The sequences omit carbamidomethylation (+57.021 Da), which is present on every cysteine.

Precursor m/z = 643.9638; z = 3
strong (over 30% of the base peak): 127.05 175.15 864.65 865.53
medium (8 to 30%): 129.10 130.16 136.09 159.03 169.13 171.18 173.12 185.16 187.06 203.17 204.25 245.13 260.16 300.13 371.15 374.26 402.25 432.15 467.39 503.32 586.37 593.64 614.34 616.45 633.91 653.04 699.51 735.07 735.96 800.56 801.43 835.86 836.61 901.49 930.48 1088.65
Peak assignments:
175.15 → y1 +R
402.25 → y3 +QV
614.34 → y5 +PD
467.39 → y7^2 +RY
374.26 → y9^3 +GE
633.91 → y10^2 +F
699.51 → y11^2 +M
735.07 → y12^2 +A
800.56 → y13^2 +M
835.86 → y14^2 +A
864.65 → y15^2 +G
203.17 → b2 +AM
260.16 → b3 +G
185.16 → b2-H2O
136.09 → immonium Y
Hits:
1. AMGAMAMFGERYPDQVR [0.99]
Formula: C82H128N24O24S3 | Error: +0.0 ppm | Share of listed intensity explained: 50% | Protein: Alanine--tRNA ligase (alaS, A0QWQ4) | Location: 654-670 | Taxon: Mycolicibacterium smegmatis | Measured neutral mass: 1928.870 Da

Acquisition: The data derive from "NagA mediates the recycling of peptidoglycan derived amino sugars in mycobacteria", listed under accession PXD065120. Organism of origin: Mycolicibacterium smegmatis. Sample conditions: material: whole cells; medium: Middlebrook 7H9; time: mid-exponential phase (OD600 0.8); genotype: wild type. The proteins had been digested by trypsin. MS used: Orbitrap Fusion. Low-resolution MS/MS; allow 0.5 m/z on fragment masses.